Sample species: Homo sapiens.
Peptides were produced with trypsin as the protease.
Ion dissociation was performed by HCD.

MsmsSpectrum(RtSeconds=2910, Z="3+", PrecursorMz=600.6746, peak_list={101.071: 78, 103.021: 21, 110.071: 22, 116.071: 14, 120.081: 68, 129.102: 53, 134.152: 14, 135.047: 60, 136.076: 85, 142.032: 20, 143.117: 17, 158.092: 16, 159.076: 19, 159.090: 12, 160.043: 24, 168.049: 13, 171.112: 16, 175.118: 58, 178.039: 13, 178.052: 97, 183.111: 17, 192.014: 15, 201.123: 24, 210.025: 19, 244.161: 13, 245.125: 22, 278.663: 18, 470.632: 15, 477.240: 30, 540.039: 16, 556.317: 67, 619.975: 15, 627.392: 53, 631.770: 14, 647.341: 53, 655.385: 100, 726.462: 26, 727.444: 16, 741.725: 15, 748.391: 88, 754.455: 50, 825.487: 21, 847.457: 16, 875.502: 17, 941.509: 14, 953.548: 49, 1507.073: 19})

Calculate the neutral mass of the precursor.
From (m/z − 1.00728) × 3 we get 1799.002 Da.

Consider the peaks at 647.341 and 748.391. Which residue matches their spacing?
The gap is 101.050, which matches threonine (T), residue mass 101.048.

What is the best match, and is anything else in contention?
RISQAVVAQVTGISQSR 99%

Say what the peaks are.
101.07 imm Q, 158.09 y1-NH3, 175.12 y1, 245.13 y2-NH3, 278.66 b5++, 477.24 y4, 556.32 b5, 627.39 a6, 647.34 y6, 655.39 b6, 726.46 a7, 748.39 y7, 754.46 b7, 825.49 b8, 847.46 y8, 953.55 b9

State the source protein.
Homeobox-containing protein 1 (HMBOX1, Q6NT76), residues 185 to 201.

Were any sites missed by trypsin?
Cleavage was missed after R1, for a total of 1.

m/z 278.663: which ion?
The ion b5++ accounts for m/z 278.663: the first 5 residues (RISQA), charge 2+.